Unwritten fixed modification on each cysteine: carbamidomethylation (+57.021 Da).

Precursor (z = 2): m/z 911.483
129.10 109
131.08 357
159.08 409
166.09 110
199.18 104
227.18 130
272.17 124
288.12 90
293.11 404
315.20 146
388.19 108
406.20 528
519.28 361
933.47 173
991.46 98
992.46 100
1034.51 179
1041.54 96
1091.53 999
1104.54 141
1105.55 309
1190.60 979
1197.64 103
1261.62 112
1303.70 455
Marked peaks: int LL-CO = 199.18; int LL = 227.18; y2 = 272.17; b2 = 293.11; b3-H2O = 388.19; b3 = 406.20; b4 = 519.28; y9 = 933.47; y10 = 1034.51; y11 = 1091.53; y12 = 1190.60; b12-H2O = 1261.62; y13 = 1303.70
Top candidate: EYLLIVGTSSSESALPR 0.99
Mods: none; Molecular formula: C80H132N20O28; Theoretical neutral mass: 1820.9520 Da; Intensity explained: 69%; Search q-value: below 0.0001; Neutral mass: 1820.951 Da
Probable second peptide in the scan: SAESDAGVLWM(ox)LDDPAK/2 at m/z 910.92, with b2 = 159.08; b3 = 288.12; y3 = 315.20; y8 = 991.46; y9 = 1104.54

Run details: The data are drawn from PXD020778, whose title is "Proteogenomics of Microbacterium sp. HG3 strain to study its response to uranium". Source species: Microbacterium sp. Digestion protease: trypsin. Note that the instrument was Q Exactive HF.